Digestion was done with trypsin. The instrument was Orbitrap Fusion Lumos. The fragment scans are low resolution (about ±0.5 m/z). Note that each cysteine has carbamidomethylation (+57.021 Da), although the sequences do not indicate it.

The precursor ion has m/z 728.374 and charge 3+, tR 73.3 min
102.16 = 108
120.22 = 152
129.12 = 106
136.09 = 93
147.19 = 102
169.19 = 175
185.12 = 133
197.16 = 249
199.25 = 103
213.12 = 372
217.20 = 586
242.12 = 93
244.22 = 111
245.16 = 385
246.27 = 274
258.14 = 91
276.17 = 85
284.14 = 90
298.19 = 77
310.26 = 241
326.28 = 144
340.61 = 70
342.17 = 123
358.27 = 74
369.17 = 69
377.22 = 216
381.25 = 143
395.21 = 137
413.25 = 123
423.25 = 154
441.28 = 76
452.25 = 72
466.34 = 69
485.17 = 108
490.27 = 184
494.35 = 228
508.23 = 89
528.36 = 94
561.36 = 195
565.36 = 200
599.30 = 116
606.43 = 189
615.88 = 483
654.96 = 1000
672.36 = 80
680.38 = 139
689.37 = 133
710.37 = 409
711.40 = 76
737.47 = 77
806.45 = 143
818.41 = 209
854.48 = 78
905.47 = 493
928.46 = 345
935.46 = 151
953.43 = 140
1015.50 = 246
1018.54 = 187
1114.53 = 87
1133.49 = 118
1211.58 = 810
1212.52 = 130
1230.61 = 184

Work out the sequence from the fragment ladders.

The precursor has m/z 728.374 and charge 3+, which gives a neutral mass of 2182.100 Da.

y series read C-terminus first; origin at water plus a proton (19.018):
y1 147.19: +128.17 = K/Q
y2 276.17: +128.98 = E
y3 377.22: +101.05 = T
y4 490.27: +113.05 = L/I
y5 561.36: +71.09 = A
y6 689.37: +128.01 = K/Q
y7 818.41: +129.04 = E
y8 905.47: +87.06 = S
y9 1018.54: +113.07 = L/I
y10 1133.49: +114.95 = D
y11 1230.61: +97.12 = P
From: last y ion; to: whole peptide (MH+); difference: 952.50 = an unread stretch

Starting from a proton (1.007), the b series reads from the N-terminus:
b2 197.16: +196.15 = possibly P + V (order not shown)
b3 310.26: +113.10 = L/I
b4 423.25: +112.99 = L/I
b5 494.35: +71.10 = A
b6 565.36: +71.01 = A
b8 737.47: +172.11 = possibly A + T, or D + G (order not shown)
b10 953.43: +215.96 = possibly D + T, or E + S (order not shown)

Partial sequence: [196.15]LLAA[172.11][215.96]PDLSE(K/Q)ALTE(K/Q). I and L are not distinguished.

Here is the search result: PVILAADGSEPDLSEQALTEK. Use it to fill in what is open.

The gap of 196.15 is PV, calculated 196.121.
The gap of 172.11 is DG, calculated 172.048.
The gap of 215.96 is SE, calculated 216.075.
The peptide's calculated mass is 2182.101 Da.

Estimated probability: 0.99
Peak assignments: y(1) 147.19, y(2) 276.17, y(3) 377.22, y(4) 490.27, y(5) 561.36, y(6) 689.37, y(7) 818.41, y(8) 905.47, y(9) 1018.54, y(10) 1133.49, y(11) 1230.61, y(11)^2 615.88, b(2) 197.16, b(3) 310.26, b(4) 423.25, b(5) 494.35, b(6) 565.36, b(7)^2 340.61, b(8) 737.47, b(8)^2 369.17, b(10) 953.43, y(1)-H2O 129.12, y(2)-H2O 258.14, y(6)-NH3 672.36, y(18)-H2O^2 928.46, b(9)-H2O 806.45, b(10)-H2O 935.46, a(2) 169.19, a(5) 466.34, b(7) or y(12)^2 680.38